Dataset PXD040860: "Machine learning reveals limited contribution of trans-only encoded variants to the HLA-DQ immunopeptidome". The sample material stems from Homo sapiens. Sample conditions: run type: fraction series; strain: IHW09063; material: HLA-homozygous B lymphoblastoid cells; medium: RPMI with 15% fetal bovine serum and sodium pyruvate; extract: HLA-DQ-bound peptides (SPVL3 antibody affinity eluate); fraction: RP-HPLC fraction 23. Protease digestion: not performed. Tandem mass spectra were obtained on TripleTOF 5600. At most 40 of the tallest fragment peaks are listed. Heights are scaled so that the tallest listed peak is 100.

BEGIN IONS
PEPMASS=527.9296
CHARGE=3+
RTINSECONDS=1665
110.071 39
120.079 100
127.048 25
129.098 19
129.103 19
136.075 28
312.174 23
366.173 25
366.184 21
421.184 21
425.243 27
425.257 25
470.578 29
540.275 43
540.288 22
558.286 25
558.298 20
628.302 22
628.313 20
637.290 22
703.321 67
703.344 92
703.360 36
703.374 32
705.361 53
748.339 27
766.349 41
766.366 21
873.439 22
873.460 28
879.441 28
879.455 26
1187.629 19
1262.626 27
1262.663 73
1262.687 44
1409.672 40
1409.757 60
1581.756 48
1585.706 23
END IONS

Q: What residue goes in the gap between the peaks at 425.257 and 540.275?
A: The observed gap, 115.018, agrees with the residue mass of aspartate (D), 115.027.

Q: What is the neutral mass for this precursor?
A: Taking the proton mass 1.00728 off the m/z and then multiplying by 3 gives 1580.767 Da.

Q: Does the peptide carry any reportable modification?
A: Negative.

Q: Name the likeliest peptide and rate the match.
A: GDFFNKGIYDIHVG (99%)

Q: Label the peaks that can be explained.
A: 110.071 [imm(H)] | 120.079 [imm(F)] | 136.075 [imm(Y)] | 312.174 [y3] | 366.184 [internal DIH] | 425.257 [y4] | 470.578 [y12+++] | 540.275 [y5] | 558.298 [y10++] | 703.344 [y6] | 705.361 [y12++] | 748.339 [b7-H2O] | 766.349 [b7] | 873.439 [y8] | 879.441 [b8] | 1262.663 [y11] | 1409.757 [y12] | 1581.756 [prec]